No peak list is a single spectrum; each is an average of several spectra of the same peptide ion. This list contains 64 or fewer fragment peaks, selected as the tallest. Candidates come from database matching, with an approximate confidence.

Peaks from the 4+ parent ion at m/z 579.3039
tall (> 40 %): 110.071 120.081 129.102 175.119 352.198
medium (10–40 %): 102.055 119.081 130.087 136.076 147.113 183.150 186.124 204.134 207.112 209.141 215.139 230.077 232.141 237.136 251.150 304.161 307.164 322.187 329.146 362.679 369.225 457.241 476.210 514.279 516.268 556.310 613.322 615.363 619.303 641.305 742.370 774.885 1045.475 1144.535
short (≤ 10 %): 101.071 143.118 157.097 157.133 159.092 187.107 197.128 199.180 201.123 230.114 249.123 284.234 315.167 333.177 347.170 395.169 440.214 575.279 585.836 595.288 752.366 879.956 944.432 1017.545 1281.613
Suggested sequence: KN(deam)NVVPIGPLHVTSDEPGHFR
P(correct): 60%
Not ruled out: KNN(deam)VVPIGPLHVTSDEPGHFR - 40%
From protein: Formate hydrogenlyase subunit 5 (hycE, P16431)
Taxon: Escherichia coli
What each peak is for the leading candidate:
175.119	y(1)
322.187	y(2)
516.268	y(4)
613.322	y(5)
307.164	y(5)^2
742.370	y(6)
944.432	y(8)
1045.475	y(9)
1144.535	y(10)
1281.613	y(11)
641.305	y(11)^2
774.885	y(14)^2
879.956	y(16)^2
457.241	b(4)
556.310	b(5)
585.836	b(11)^2
362.679	y(6)-H2O^2
440.214	b(4)-NH3
197.128	internal VP
201.123	internal VT
209.141	internal HV-CO
230.077	internal N(deam)N
237.136	internal HV
251.150	internal LH
329.146	internal N(deam)NV
615.363	internal PIGPLH
102.055	imm(E)
110.071	imm(H)
120.081	imm(F)

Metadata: Sample origin: Escherichia coli. Fragmentation = HCD.